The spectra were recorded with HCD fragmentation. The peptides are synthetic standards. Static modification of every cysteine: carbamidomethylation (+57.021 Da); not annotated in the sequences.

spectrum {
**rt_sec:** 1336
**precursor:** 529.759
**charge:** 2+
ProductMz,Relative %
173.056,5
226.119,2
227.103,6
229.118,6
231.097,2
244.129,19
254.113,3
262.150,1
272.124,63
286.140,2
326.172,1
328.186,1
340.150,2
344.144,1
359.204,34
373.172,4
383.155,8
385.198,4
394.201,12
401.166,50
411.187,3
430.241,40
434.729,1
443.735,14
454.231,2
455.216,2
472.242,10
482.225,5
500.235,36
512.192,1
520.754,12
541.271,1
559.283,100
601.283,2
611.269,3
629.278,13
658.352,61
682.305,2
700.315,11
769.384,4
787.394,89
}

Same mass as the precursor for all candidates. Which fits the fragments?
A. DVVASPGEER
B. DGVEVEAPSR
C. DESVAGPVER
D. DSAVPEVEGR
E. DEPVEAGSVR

The answer is B. Count of matched b and y ions: 2 for A, 15 for B, 1 for C, 2 for D and 2 for E.

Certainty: 99%
Fragment assignments: y5 559.283; y7 787.394; b3 272.124; y6 658.352; b4 401.166; y4 430.241; b5 500.235; y3 359.204; a3 244.129; y8²⁺ 443.735; b6 629.278; precursor-H2O²⁺ 520.754; y7²⁺ 394.201; b7 700.315; y9²⁺ 472.242; b4-H2O 383.155; int VE 229.118; b2 173.056; b5-H2O 482.225; a4 373.172; y7-H2O²⁺ 385.198; y7-H2O 769.384; b6-H2O 611.269; b3-H2O 254.113; a6 601.283; b7-H2O 682.305; int GVE 286.140; int VEV 328.186; y8-H2O²⁺ 434.729; y5-H2O 541.271; y2 262.150